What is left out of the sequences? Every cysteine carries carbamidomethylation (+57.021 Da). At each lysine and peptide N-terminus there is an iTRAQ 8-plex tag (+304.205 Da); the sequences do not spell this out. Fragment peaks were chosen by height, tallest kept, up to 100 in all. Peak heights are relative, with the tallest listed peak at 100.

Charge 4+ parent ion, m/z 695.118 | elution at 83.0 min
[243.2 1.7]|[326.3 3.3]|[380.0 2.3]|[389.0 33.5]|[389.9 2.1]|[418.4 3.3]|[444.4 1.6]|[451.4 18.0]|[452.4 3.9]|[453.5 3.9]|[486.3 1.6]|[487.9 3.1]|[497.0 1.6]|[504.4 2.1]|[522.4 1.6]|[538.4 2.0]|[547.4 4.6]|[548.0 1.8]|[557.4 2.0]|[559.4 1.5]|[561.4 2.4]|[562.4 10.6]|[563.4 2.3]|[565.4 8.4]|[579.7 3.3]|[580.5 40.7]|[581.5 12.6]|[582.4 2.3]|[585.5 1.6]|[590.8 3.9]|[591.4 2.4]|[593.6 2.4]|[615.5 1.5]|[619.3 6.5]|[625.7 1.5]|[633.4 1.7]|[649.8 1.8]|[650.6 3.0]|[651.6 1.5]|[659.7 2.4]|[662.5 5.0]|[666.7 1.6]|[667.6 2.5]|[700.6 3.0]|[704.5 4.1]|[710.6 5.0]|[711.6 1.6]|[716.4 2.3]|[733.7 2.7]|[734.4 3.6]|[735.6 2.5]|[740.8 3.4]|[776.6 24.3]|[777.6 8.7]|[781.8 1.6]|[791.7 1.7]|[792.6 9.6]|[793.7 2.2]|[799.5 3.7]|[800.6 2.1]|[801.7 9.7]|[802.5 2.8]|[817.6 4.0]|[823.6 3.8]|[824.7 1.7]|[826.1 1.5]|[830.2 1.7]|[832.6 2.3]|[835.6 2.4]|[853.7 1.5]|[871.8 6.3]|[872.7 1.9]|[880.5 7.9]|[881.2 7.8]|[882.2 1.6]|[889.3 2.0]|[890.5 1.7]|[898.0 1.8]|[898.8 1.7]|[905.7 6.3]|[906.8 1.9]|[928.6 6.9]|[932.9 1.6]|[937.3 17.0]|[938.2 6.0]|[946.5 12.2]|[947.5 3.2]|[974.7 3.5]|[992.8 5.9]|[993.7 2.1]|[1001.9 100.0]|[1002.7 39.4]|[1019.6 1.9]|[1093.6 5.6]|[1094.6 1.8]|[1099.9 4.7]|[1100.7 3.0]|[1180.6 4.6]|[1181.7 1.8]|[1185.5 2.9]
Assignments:
- 451.4: y1 +K
- 580.5: y2 +E
- 776.6: y4 +PV
- 389.0: y4 2+
- 905.7: y5 +E
- 710.6: b3 +FEE
- 823.6: b4 +L
- 801.7: b10 2+
- 937.3: b13 2+ +GTL
- 1001.9: b14 2+ +E
- 562.4: y2-H2O
- 792.6: b10-H2O 2+
- 711.6: b3 iso1
- 777.6: y4 iso1
- 824.7: b4 iso1
- 906.8: y5 iso1
Candidate peptides:
- FEELCSDLFRGTLEPVEK | very strong
PTMs: only the fixed ones; Elemental formula: C110[13C]14H197N29[15N]2O38S; Matched intensity: 49%; Backbone bonds with an ion: 7 of 17; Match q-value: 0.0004; Protein: Heat shock 70 kDa protein 1B (Hspa1b, P0DMW1)

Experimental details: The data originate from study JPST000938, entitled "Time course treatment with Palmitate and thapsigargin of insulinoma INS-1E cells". The material is from Rattus rattus. Recorded for this sample: material: INS-1E insulinoma cells; strain: INS-1E. The digestion used trypsin. Note that the data were acquired on LTQ Orbitrap Velos with CID fragmentation. MS2 resolution: low (0.5 m/z tolerance).